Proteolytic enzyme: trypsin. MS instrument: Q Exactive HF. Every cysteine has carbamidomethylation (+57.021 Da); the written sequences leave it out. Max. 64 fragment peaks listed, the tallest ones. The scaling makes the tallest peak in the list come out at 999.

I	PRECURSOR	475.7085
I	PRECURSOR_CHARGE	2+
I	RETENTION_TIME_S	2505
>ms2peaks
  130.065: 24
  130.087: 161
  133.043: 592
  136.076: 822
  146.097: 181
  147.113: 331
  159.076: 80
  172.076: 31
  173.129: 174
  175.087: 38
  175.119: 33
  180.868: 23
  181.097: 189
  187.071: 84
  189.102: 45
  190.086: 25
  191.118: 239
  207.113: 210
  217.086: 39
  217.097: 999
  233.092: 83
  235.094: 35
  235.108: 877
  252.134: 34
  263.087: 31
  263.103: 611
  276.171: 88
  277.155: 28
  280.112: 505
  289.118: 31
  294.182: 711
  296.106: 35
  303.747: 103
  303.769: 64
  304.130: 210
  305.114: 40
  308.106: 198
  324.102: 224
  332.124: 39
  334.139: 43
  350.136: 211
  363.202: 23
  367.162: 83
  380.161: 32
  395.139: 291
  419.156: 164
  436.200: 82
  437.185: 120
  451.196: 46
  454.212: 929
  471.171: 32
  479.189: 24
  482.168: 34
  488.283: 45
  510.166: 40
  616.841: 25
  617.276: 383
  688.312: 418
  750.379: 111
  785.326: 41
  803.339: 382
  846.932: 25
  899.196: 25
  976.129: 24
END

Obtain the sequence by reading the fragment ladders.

The 2+ precursor at m/z 475.7085 corresponds to a neutral mass of 949.402 Da.

y-ion series, C-terminus onward, starting at 19.018 (water plus a proton):
y1 147.113: +128.095 = K
y2 294.182: +147.069 = F
y3 454.212: +160.030 = C(+57.02)
y4 617.276: +163.064 = Y
y5 688.312: +71.036 = A
y6 803.339: +115.027 = D
MH+ exceeds the last y ion by 147.07, corresponding to F

b series | from N-terminus | start H+ (1.007):
b2 263.103: +262.096 = a gap consistent with D + F, or M + M
b3 334.139: +71.036 = A

Match = FDAYCFK, mass (calc.) = 949.400 Da.

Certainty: 99%
Annotated peaks:
- 130.087: y1-NH3
- 133.043: imm. C(cam)
- 136.076: imm. Y
- 147.113: y1
- 159.076: int(DA-CO)
- 187.071: int(DA)
- 235.108: a2
- 263.103: b2
- 276.171: y2-H2O
- 277.155: y2-NH3
- 280.112: int(CF-CO)
- 294.182: y2
- 296.106: int(YC-CO)
- 308.106: int(CF)
- 324.102: int(YC)
- 334.139: b3
- 350.136: int(DAY)
- 395.139: int(AYC)
- 436.200: y3-H2O
- 437.185: y3-NH3
- 454.212: y3
- 471.171: int(YCF)
- 479.189: b4-H2O
- 510.166: int(DAYC)
- 617.276: y4
- 688.312: y5
- 785.326: y6-H2O
- 803.339: y6